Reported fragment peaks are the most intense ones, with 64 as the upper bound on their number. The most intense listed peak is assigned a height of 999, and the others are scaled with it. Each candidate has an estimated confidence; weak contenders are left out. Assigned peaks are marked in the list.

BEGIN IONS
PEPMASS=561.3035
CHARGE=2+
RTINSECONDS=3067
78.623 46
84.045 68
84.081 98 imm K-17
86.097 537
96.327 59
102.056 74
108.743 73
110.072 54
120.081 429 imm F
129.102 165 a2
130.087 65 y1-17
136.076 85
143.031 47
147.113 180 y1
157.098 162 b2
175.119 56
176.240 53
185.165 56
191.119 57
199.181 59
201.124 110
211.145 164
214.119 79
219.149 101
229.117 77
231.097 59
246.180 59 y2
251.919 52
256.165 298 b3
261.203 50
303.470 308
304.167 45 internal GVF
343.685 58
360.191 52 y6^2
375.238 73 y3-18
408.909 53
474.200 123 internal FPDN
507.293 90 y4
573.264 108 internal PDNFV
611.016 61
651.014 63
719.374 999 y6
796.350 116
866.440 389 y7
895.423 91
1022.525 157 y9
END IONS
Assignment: VGVFPDNFVK
Probability correct: 99%
PTMs: none
Precursor mass error: +0.7 ppm
Backbone bonds with an ion: 7 of 9
Protein: CIN85 and CD2AP related, isoform J (cindr, A0A0B4KI34)
Protein positions: 301-310
Protein's organism: Drosophila melanogaster

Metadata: Sample organism: Drosophila melanogaster. Experimental condition: material: cultured cells; medium: Schneider's Drosophila medium; time: 48 h. Protease: trypsin. These are HCD spectra acquired on Q Exactive HF.